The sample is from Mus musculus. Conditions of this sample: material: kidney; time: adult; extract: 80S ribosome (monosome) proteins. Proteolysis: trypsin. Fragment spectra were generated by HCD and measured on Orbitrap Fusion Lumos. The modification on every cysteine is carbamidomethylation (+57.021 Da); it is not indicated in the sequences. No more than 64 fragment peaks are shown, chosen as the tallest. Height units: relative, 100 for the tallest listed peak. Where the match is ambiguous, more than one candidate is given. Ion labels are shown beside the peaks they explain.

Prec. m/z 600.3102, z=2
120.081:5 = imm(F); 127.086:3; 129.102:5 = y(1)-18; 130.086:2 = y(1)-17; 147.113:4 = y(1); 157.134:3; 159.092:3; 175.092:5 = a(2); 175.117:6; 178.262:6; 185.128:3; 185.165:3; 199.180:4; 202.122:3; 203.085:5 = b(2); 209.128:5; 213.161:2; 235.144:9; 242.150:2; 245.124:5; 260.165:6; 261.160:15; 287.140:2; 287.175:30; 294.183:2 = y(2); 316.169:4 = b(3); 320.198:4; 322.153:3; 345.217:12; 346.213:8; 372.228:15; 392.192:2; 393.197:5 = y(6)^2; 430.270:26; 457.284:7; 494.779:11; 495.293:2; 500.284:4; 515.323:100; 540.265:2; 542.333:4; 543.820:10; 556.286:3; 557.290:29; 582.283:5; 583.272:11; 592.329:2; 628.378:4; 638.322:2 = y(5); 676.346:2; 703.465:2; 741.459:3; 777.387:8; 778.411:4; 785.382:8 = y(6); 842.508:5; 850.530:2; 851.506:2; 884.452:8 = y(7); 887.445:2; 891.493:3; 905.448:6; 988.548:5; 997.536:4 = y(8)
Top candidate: AMIVFQSEFK
Chance of being right: 0.90
Alternative assignments: none in contention
PTMs: none
Molecular formula: C56H86N12O15S
Theoretical neutral mass: 1198.6056 Da
Cleavages seen: 6 of 9
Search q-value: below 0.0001
Protein match: Tetraspanin-8 (Tspan8, Q8R3G9)
Protein positions: 141-150
Residues the ladder does not order: A1-M2, Q6-E8